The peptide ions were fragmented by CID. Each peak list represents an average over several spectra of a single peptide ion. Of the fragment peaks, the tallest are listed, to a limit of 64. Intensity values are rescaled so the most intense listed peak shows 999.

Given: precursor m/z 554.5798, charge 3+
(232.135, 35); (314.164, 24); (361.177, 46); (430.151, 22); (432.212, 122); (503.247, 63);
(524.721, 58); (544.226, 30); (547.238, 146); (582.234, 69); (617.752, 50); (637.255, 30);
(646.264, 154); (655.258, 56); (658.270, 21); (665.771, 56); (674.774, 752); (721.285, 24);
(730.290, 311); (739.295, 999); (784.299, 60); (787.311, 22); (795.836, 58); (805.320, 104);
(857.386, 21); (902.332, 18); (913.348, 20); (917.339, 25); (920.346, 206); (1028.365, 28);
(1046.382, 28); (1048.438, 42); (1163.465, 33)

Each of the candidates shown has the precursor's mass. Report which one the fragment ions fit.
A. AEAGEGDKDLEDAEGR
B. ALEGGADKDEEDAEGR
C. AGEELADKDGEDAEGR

ALEGGADKDEEDAEGR, labeled B. Count of matched b and y ions: 5 for A, 17 for B and 5 for C.

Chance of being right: 0.99
Labelled peaks: 232.135 (y2), 361.177 (y3), 432.212 (y4), 547.238 (y5), 805.320 (y7), 920.346 (y8), 1048.438 (y9), 524.721 (y9^2), 1163.465 (y10), 582.234 (y10^2), 617.752 (y11^2), 646.264 (y12^2), 674.774 (y13^2), 739.295 (y14^2), 795.836 (y15^2), 314.164 (b3), 857.386 (b9), 658.270 (y6-H2O), 787.311 (y7-H2O), 902.332 (y8-H2O), 637.255 (y12-H2O^2), 665.771 (y13-H2O^2), 730.290 (y14-H2O^2)